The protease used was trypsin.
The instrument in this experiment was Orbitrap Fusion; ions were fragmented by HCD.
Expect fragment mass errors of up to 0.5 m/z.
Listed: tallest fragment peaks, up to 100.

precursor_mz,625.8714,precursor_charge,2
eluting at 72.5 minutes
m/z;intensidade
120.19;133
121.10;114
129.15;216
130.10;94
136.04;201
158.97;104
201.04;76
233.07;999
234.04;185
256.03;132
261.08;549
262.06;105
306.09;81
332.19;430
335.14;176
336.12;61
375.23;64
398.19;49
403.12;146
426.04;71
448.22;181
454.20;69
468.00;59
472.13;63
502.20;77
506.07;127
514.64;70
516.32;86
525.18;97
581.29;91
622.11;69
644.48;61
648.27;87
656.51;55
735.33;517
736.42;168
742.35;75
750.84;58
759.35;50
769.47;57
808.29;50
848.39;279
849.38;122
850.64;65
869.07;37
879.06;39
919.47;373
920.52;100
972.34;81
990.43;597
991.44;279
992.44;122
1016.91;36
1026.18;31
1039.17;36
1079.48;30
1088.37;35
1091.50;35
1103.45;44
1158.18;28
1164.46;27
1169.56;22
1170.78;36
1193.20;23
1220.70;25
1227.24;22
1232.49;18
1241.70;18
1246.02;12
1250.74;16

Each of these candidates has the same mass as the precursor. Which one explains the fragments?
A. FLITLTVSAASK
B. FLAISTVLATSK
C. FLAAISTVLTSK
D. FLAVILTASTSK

C (FLAAISTVLTSK). The number of matched b and y ions is 5 for A, 7 for B, 13 for C and 7 for D.

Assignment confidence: confident
Peak labels: 233.07: a2; 990.43: y10; 261.08: b2; 735.33: y7; 332.19: b3; 919.47: y9; 991.44: y10 isotope; 848.39: y8; 234.04: y2; 448.22: y4; 335.14: y3; 736.42: y7 isotope; 403.12: b4; 849.38: y8 isotope; 920.52: y9 isotope; 648.27: y6; 516.32: b5; 375.23: a4; 1103.45: y11